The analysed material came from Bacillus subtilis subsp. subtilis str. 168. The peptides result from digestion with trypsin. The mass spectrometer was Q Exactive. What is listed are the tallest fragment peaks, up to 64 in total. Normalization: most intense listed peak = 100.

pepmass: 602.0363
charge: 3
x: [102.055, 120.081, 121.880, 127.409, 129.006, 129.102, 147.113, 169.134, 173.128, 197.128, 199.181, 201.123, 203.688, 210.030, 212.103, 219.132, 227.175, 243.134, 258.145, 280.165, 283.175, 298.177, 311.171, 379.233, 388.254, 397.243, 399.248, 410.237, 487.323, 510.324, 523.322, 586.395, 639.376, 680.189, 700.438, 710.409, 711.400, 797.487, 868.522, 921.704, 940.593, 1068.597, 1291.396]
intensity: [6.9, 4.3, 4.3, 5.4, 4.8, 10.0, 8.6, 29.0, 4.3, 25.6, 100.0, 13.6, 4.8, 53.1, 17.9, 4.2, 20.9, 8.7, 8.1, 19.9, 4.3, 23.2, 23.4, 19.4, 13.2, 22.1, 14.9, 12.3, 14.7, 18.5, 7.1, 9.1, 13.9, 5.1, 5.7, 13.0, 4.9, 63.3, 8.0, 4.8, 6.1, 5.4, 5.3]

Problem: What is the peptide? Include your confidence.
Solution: LIPVTVIEAAPNVVLQK
Estimated confidence: 99%

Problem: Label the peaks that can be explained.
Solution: Imm-E at 102.055 | y(1)-H2O+ at 129.102 | y(1)+ at 147.113 | internal PV-CO at 169.134 | internal VT-CO at 173.128 | internal PV at 197.128 | a(2)+ at 199.181 | internal VT at 201.123 | internal PN at 212.103 | b(2)+ at 227.175 | internal IE at 243.134 | y(2)-NH3+ at 258.145 | internal PVT-H2O at 280.165 | internal PVT at 298.177 | internal PNV at 311.171 | y(3)+ at 388.254 | internal PVTV at 397.243 | y(7)++ at 399.248 | internal PNVV at 410.237 | y(4)+ at 487.323 | internal PNVVL at 523.322 | y(5)+ at 586.395 | y(6)+ at 700.438 | y(7)+ at 797.487 | y(8)+ at 868.522 | y(10)+ at 1068.597